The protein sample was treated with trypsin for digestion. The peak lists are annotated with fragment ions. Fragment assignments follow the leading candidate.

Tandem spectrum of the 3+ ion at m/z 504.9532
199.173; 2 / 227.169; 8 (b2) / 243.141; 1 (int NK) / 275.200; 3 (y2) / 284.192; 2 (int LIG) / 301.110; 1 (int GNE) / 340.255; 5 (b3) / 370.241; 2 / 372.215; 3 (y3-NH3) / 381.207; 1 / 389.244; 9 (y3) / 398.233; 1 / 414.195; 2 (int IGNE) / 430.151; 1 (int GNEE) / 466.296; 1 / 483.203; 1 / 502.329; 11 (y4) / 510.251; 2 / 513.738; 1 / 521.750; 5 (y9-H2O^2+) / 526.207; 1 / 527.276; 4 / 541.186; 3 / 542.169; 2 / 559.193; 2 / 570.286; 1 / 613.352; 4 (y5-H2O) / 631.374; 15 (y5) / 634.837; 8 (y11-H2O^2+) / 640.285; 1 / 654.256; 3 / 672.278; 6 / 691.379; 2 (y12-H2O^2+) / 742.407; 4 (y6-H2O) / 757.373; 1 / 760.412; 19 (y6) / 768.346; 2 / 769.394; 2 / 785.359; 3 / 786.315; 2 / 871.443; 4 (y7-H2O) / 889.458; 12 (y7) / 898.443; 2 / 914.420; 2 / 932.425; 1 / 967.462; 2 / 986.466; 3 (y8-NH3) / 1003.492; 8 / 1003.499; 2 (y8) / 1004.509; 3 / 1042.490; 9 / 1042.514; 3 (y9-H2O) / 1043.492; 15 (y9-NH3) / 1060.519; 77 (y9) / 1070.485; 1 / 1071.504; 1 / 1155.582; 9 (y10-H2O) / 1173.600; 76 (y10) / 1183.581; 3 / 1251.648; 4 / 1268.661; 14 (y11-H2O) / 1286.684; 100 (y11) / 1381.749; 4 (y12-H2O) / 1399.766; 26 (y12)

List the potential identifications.
IILIGNEEEINKK
Match confidence: near certain, 99%
Other candidates: none

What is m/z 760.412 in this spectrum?
The signal at m/z 760.412 corresponds to y6, namely the last 6 residues (EEINKK), charge 1+.

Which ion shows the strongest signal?
What appears at m/z 1286.684 is y11, namely the last 11 residues (LIGNEEEINKK), charge 1+.

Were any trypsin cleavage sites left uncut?
The enzyme failed to cut after K12, giving a count of 1.

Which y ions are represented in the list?
y2, y3, y4, y5, y6, y7, y8, y9, y10, y11 and y12.